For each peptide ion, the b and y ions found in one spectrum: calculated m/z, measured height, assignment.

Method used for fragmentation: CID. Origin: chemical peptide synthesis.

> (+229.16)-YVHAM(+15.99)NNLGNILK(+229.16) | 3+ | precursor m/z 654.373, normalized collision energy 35
    315.184 | 30 b3^2
    350.703 | 30 b4^2
    376.276 | 270 y1
    393.234 | 20 b1
    424.220 | 60 b5^2
    481.242 | 20 b6^2
    489.360 | 810 y2
    492.302 | 50 b2
    500.821 | 10 y7^2
    538.263 | 330 b7^2
    557.843 | 10 y8^2
    594.805 | 460 b8^2
    602.444 | 190 y3
    623.316 | 220 b9^2
    629.361 | 150 b3
    631.360 | 20 y9^2
    666.879 | 50 y10^2
    680.337 | 300 b10^2
    700.398 | 50 b4
    716.487 | 150 y4
    735.408 | 30 y11^2
    736.880 | 1000 b11^2
    773.508 | 510 y5
    784.943 | 50 y12^2
    793.422 | 20 b12^2
    847.433 | 20 b5
    886.592 | 100 y6
    961.476 | 10 b6
    1000.635 | 20 y7
    1114.678 | 20 y8

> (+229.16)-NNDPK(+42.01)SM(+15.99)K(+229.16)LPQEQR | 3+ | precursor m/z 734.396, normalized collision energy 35
    303.178 | 70 y2
    458.256 | 20 b2
    564.340 | 10 y7^2
    573.283 | 840 b3
    657.331 | 70 y5
    681.374 | 20 y9^2
    716.387 | 30 b8^2
    770.416 | 20 y6
    772.929 | 90 b9^2
    814.953 | 1000 y11^2
    885.485 | 10 b11^2
    950.006 | 140 b12^2
    1014.035 | 20 b13^2

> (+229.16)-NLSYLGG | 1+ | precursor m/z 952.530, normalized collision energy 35
    344.213 | 110 b1
    457.297 | 160 b2
    544.329 | 330 b3
    609.324 | 40 y6
    707.393 | 680 b4
    820.477 | 1000 b5
    877.498 | 360 b6